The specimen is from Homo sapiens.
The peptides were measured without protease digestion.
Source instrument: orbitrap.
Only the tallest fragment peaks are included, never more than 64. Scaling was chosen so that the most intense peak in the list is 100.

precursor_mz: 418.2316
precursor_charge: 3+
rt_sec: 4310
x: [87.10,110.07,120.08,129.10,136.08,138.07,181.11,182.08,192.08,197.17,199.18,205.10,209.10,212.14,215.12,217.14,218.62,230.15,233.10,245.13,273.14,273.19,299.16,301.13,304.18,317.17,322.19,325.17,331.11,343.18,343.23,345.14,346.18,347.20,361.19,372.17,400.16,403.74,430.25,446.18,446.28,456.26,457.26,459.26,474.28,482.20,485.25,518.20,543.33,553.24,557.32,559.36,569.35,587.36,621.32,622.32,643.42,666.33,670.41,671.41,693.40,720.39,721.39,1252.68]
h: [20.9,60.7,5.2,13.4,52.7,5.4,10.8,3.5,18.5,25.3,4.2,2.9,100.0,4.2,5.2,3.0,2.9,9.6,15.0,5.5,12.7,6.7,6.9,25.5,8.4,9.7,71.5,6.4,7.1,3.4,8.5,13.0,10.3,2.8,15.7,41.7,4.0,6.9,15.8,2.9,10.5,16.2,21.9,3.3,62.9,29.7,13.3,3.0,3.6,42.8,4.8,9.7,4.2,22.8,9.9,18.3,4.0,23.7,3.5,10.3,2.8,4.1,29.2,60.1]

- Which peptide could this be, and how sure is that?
  KTMLLIAHYY
Confidence in the match: near certain, 99%

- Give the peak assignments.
  110.07 immonium H
136.08 immonium Y
182.08 y1
212.14 b2-H2O
230.15 b2
322.19 int(IAH)
343.18 b3-H2O
345.14 y2
346.18 int(TML)
361.19 b3
372.17 int(AHY)
446.28 a4
456.26 b4-H2O
474.28 b4
482.20 y3
485.25 int(IAHY)
553.24 y4
559.36 a5
569.35 b5-H2O
587.36 b5
666.33 y5
1252.68 precursor

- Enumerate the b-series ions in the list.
  b2, b3, b4 and b5.

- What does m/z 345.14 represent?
  Assignment for m/z 345.14: y2, i.e. the last 2 residues (YY), charge 1+.